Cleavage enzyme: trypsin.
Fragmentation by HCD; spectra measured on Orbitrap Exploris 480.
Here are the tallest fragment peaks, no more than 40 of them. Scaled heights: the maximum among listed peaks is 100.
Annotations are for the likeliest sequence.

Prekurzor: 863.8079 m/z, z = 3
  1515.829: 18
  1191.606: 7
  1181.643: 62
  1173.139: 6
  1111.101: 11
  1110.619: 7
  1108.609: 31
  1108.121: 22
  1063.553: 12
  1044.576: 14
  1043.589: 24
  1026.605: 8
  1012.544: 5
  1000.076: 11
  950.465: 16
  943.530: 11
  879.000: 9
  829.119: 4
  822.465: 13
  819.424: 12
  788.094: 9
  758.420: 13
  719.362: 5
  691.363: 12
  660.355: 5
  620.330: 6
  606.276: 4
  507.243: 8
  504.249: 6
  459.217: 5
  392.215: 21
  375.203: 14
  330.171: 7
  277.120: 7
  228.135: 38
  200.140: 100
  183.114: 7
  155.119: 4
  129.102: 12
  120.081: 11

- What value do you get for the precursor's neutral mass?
  Take the m/z, subtract 1.00728, multiply what remains by 3, and you get 2588.402 Da.

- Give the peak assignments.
  m/z 120.081: imm(F)
m/z 129.102: y1-18
m/z 200.140: a2
m/z 228.135: b2
m/z 277.120: int. FE
m/z 330.171: int. ESL
m/z 375.203: b3
m/z 392.215: y4
m/z 504.249: b4
m/z 507.243: y5
m/z 620.330: y6
m/z 660.355: y12^2+
m/z 691.363: y7
m/z 758.420: y14^2+
m/z 788.094: y21^3+
m/z 819.424: y8
m/z 822.465: y15^2+
m/z 879.000: y16^2+
m/z 943.530: y17^2+
m/z 950.465: y9
m/z 1000.076: y18^2+
m/z 1043.589: y19^2+
m/z 1063.553: y10
m/z 1108.121: y20^2+
m/z 1173.139: y21-17^2+
m/z 1181.643: y21^2+
m/z 1191.606: y11
m/z 1515.829: y14

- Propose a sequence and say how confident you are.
  NIFESLELKPVKQLMQALDSGTK [almost certain]